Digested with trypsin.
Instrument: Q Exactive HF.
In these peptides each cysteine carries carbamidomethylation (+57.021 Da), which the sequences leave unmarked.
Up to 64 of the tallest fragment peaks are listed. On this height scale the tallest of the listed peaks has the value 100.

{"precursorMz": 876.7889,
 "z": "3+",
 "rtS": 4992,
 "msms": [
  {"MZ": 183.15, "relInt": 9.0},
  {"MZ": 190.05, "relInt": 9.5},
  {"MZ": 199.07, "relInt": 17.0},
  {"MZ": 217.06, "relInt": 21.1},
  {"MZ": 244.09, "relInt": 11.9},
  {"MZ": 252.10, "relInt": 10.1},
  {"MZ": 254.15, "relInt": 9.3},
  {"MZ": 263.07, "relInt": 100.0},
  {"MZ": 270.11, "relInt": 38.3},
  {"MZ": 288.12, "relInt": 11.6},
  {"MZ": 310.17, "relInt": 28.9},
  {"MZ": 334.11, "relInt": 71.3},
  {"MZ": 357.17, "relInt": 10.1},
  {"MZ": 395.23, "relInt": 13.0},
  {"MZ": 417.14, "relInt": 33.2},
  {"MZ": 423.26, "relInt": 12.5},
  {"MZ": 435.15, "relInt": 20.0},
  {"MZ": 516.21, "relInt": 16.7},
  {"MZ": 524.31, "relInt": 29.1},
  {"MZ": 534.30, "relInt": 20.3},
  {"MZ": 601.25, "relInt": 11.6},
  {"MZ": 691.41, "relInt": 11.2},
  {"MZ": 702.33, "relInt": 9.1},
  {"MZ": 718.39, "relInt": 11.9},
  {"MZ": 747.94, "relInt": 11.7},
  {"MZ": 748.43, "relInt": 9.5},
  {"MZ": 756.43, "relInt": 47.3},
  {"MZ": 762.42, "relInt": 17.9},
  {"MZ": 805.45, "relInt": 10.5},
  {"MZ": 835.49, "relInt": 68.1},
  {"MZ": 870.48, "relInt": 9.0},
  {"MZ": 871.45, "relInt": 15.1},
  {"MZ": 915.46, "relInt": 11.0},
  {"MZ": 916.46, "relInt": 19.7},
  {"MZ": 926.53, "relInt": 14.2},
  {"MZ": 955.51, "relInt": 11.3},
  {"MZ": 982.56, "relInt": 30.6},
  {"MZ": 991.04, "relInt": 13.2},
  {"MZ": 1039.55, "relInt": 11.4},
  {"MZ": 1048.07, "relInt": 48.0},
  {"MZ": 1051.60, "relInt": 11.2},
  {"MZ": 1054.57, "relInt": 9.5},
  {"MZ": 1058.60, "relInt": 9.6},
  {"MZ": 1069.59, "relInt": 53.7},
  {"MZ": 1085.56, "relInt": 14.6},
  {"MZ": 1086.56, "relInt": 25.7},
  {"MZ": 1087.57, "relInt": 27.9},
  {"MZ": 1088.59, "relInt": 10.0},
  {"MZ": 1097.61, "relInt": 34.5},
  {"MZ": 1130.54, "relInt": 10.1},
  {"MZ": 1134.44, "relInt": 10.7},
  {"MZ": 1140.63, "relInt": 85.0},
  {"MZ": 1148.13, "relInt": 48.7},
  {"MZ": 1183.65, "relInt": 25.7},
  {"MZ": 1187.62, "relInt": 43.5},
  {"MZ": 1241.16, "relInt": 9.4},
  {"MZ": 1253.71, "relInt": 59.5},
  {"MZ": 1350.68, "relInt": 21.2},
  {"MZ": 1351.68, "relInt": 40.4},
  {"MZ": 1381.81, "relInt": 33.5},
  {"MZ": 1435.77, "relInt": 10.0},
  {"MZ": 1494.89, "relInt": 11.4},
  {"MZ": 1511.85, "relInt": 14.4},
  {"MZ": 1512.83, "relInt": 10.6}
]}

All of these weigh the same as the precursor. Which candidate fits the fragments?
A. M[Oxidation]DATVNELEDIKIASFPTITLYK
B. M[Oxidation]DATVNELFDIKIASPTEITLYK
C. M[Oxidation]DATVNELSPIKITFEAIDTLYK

Candidate A.

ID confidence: high
Assignments: b2-CH4SO at 199.07 | int(NE) at 244.09 | b2 at 263.07 | b3-CH4SO at 270.11 | int(DAT) at 288.12 | y2 at 310.17 | b3 at 334.11 | int(NEL) at 357.17 | b4-H2O at 417.14 | y3 at 423.26 | b4 at 435.15 | b5-H2O at 516.21 | y4 at 524.31 | y12^2 at 691.41 | y13^2 at 747.94 | y14^2 at 805.45 | y7 at 835.49 | y16^2 at 926.53 | y8 at 982.56 | y17^2 at 991.04 | y18-NH3^2 at 1039.55 | y18^2 at 1048.07 | y9-H2O at 1051.60 | y9 at 1069.59 | y19-H2O^2 at 1088.59 | y19^2 at 1097.61 | b10 at 1134.44 | y10 at 1140.63 | y20^2 at 1148.13 | y21^2 at 1183.65 | y22^2 at 1241.16 | y11 at 1253.71 | y12 at 1381.81 | y13 at 1494.89